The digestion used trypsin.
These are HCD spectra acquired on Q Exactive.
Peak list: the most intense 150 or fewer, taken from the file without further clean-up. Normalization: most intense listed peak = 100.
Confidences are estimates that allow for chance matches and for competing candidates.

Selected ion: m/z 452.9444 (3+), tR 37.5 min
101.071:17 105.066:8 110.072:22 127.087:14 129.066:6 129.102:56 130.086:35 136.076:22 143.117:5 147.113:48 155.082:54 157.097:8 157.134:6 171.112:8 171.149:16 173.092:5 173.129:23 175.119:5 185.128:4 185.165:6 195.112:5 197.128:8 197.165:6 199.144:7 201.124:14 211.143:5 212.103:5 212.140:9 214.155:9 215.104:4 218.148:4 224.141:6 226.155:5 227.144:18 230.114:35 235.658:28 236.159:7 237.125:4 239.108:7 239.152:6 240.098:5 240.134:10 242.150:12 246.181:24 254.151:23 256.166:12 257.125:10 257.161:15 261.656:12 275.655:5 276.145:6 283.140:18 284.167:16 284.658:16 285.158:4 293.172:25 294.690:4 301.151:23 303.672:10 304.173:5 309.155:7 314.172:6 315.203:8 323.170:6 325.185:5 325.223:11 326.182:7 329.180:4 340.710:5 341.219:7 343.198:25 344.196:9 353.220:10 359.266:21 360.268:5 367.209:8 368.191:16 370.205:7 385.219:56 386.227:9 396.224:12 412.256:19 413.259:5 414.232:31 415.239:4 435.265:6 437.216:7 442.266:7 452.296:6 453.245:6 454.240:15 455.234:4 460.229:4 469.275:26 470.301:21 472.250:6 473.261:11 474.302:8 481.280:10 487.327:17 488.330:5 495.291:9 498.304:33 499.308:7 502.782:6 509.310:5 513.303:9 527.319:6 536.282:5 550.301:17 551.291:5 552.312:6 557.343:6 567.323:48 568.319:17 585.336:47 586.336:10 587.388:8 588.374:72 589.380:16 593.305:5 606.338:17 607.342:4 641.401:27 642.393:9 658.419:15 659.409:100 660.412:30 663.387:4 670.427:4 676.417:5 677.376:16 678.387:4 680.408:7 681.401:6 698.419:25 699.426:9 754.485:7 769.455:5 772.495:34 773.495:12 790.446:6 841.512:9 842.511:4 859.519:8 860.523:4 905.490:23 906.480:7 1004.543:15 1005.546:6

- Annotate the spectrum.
  y6 at 659.409, y5 at 588.374, y1-H2O at 129.102, b3 at 385.219, int. AT-H2O at 155.082, y1 at 147.113, b5-H2O at 567.323, b5 at 585.336, y1-NH3 at 130.086, int. TQ at 230.114, y7 at 772.495, b4 at 498.304, int. LATQ at 414.232, y6+i at 660.412, y6-H2O at 641.401, b5^2 at 293.172, int. TQL at 343.198, b6 at 698.419, y2 at 246.181, int. IS-CO at 173.129, int. ATQ at 301.151, y4-NH3 at 470.301, y3 at 359.266, int. ATQ-H2O at 283.140, immonium Q at 101.071, y4 at 487.327, b3-NH3 at 368.191, y5+i at 589.380, b5-NH3^2 at 284.658, b5-H2O^2 at 284.167, b2 at 257.161, int. IS at 201.124, int. QI at 242.150, y7+i at 773.495, b2-NH3 at 240.134, b4-NH3 at 481.280, b5+i at 586.336, int. QQ at 257.125, int. QI-CO at 214.155, b6+i at 699.426, y8-H2O at 841.512, y8 at 859.519, b3-H2O at 367.209, int. QISL at 442.266, y7-H2O at 754.485, b6-H2O at 680.408, b4+i at 499.308, int. QLV at 341.219, b2-H2O at 239.152, a5 at 557.343, int. LA-CO at 157.134, y3+i at 360.268, b6-H2O^2 at 340.710, int. TQL-H2O at 325.185, b7 at 769.455, int. AT at 173.092, y4+i at 488.330, int. TQ-H2O at 212.103, y5^2 at 294.690, int. LA at 185.128, a6 at 670.427, b5-NH3^2+i at 285.158, y8+i at 860.523, int. LATQ+i at 415.239, int. QIS at 329.180, y8-H2O+i at 842.511

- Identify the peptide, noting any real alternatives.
  KQQISLATQLVK, probability 0.99

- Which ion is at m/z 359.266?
  For m/z 359.266, the assignment is y3: the last 3 residues (LVK), charge 1+.

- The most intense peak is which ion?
  The ion y6 accounts for m/z 659.409: the last 6 residues (ATQLVK), charge 1+.

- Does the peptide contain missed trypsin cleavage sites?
  The missed-cleavage count is 1, with no cut after K1.